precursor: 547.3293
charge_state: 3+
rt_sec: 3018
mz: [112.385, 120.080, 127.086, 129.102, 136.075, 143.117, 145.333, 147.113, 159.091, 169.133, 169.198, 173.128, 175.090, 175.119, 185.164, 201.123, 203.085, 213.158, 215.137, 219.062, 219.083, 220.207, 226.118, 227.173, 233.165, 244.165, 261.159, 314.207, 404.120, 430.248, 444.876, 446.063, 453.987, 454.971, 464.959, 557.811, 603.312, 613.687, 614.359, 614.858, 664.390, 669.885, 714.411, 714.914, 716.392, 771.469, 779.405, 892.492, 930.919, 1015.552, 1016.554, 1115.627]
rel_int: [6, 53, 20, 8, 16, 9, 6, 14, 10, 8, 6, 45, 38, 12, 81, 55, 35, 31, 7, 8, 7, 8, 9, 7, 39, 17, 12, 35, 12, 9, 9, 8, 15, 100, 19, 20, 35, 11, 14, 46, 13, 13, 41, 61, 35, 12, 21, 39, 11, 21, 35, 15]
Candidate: VITVLVGNKIDLAER, probability 0.99
Monoisotopic mass: 1638.9669 Da
Cleavages seen: 8 of 14
Source protein: Ras-related protein Rab-30 (RAB30, Q15771)
Species: Homo sapiens
Residues the ladder does not order: V1-I2, G7-K9, D11-E14
Annotation: 175.119 y1+, 185.164 a2+, 213.158 b2+, 314.207 b3+, 557.811 y10++, 603.312 y5+, 614.359 y11++, 714.411 y13++, 714.914 y13++ 13C, 716.392 y6+, 1015.552 y9+

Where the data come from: This sample is of Homo sapiens origin. Protein digestion was performed with trypsin. Precursor fragmentation: HCD.